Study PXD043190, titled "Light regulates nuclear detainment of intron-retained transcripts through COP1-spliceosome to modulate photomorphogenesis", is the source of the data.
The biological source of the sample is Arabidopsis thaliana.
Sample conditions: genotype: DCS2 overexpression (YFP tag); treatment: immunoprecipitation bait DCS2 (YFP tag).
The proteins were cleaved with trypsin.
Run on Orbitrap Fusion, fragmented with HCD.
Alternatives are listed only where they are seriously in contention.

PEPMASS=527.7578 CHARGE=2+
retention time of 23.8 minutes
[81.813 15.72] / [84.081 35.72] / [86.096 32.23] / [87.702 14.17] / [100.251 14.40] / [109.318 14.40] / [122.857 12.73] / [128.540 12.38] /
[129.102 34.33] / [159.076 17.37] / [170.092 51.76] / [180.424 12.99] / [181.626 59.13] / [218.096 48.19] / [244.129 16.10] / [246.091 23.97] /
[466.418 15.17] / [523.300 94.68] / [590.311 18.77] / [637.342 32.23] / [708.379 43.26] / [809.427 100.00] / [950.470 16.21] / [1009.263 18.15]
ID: NMTANPPGPR (prob. 0.90)
Modifications: none | Calculated monoisotopic mass: 1053.5026 Da | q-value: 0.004 | Observed mass: 1053.501 Da | Order not fixed by the main ion series: N1-M2, P6-R10
Explained peaks:
[81.813 15.72] <unknown> / [84.081 35.72] <unknown> / [86.096 32.23] <unknown> / [87.702 14.17] <unknown> / [100.251 14.40] <unknown> / [109.318 14.40] <unknown> / [122.857 12.73] <unknown> / [128.540 12.38] <unknown> /
[129.102 34.33] <unknown> / [159.076 17.37] <unknown> / [170.092 51.76] <unknown> / [180.424 12.99] <unknown> / [181.626 59.13] <unknown> / [218.096 48.19] <a2> / [244.129 16.10] <unknown> / [246.091 23.97] <b2> /
[466.418 15.17] <unknown> / [523.300 94.68] <y5> / [590.311 18.77] <unknown> / [637.342 32.23] <y6> / [708.379 43.26] <y7> / [809.427 100.00] <y8> / [950.470 16.21] <unknown> / [1009.263 18.15] <unknown>